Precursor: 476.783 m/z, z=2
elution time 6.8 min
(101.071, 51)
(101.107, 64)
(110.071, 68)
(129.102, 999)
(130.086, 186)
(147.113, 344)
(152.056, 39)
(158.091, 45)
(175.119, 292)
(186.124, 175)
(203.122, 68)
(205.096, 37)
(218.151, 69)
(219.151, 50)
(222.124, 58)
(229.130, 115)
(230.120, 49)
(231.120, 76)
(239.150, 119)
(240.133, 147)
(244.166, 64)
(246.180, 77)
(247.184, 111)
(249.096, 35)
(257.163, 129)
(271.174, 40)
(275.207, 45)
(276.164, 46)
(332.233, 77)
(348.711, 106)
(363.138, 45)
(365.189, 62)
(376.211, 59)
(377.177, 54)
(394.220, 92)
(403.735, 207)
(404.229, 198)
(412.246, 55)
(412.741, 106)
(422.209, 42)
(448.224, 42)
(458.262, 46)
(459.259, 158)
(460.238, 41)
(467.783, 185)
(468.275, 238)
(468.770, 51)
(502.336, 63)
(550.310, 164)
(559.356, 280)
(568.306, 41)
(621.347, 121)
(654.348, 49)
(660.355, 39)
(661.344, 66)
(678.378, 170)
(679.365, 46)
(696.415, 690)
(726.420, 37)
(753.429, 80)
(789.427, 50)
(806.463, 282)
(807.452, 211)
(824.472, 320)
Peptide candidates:
1) KAVSVHSPK | 98%
Elemental formula: C42H73N13O12; Monoisotopic mass: 951.5502 Da; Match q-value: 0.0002; Species: Akkermansia muciniphila; Measured neutral mass: 951.551 Da; Stretches of unproven order: S4-S7
Ion assignments: 101.107 a1 | 110.071 immonium H | 129.102 y1-H2O | 130.086 y1-NH3 | 147.113 y1 | 244.166 y2 | 403.735 b8++ | 404.229 y8-NH3++ | 412.741 y8++ | 467.783 prec-H2O++ | 468.275 prec-NH3++ | 550.310 y5-NH3 | 654.348 y6 | 753.429 y7 | 789.427 b8-NH3 | 806.463 b8 | 807.452 y8-NH3 | 824.472 y8

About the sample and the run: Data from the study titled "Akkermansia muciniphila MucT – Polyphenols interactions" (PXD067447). Species of origin: Akkermansia muciniphila ATCC BAA-835. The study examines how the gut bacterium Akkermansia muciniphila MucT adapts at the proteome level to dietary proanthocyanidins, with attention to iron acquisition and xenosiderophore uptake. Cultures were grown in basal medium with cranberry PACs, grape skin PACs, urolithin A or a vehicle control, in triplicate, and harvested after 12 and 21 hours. Sample conditions: strain: MucT (ATCC BAA-835); material: cells; medium: basal medium; treatment: vehicle control; time: 12 h. Proteins were digested with trypsin. Fragmentation was carried out by HCD, with Orbitrap Exploris 480 as the instrument.